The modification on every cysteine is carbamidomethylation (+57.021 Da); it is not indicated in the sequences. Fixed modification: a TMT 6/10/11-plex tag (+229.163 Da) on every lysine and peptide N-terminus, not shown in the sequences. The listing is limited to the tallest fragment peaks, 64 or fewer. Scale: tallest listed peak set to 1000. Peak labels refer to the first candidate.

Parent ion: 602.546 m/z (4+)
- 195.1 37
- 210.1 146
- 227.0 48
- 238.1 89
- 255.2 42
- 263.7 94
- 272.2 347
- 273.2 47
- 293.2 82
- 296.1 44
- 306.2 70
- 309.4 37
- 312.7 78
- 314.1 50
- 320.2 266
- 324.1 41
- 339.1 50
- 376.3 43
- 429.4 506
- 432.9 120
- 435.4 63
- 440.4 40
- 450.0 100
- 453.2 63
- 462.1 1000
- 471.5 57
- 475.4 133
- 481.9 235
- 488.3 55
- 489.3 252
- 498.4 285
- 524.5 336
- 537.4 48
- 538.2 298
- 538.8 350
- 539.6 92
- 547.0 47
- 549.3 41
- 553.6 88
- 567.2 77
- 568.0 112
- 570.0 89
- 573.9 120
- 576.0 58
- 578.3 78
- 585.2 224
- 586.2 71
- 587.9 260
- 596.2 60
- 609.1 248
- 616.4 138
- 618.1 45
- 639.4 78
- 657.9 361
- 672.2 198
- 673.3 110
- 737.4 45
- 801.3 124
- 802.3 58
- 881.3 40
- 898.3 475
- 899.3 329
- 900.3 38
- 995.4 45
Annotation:
ion	m/z
y8	898.3
b11-98(2+)	657.9
y2	272.2
y8 M+1	899.3
b8(2+)	538.2
y9(2+)	498.4
b4-98(2+)	320.2
b9(2+)	587.9
b8-98(2+)	489.3
b7(2+)	481.9
y5	585.2
y6	672.2
b10(2+)	616.4
y7	801.3
b7-98(2+)	432.9
y6 M+1	673.3
b3-98(2+)	263.7
y5(2+)	293.2
b3(2+)	312.7
b4-98	639.4
y5 M+1	586.2
b6(2+)	453.2
a3	596.2
y7 M+1	802.3
y4	488.3
b4	737.4
y9	995.4
y2-17	255.2
Top hit: RAS[+79.9663]LPAGLVGT[+79.9663]PPESPSEPR
Probability correct: 0.99
Not ruled out: none found
PTMs: phosphorylation on S3 and phosphorylation on T11
Calculated monoisotopic mass: 2406.1548 Da
Share of listed intensity explained: 52%
Bond coverage: 14 of 19
From protein: Paralemmin-3 (PALM3, A6NDB9)
Protein positions: 141-160
Organism: Homo sapiens
Measured neutral mass: 2406.155 Da
Order not shown by the fragments: R1-S3, P5-A6, S17-E18, P19-R20

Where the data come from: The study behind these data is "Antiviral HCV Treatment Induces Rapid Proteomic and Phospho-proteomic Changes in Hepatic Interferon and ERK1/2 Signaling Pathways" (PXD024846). The sample was obtained from Homo sapiens. Acquisition instrument: Orbitrap Fusion. Fragment masses are of low resolution, good to about 0.5 m/z.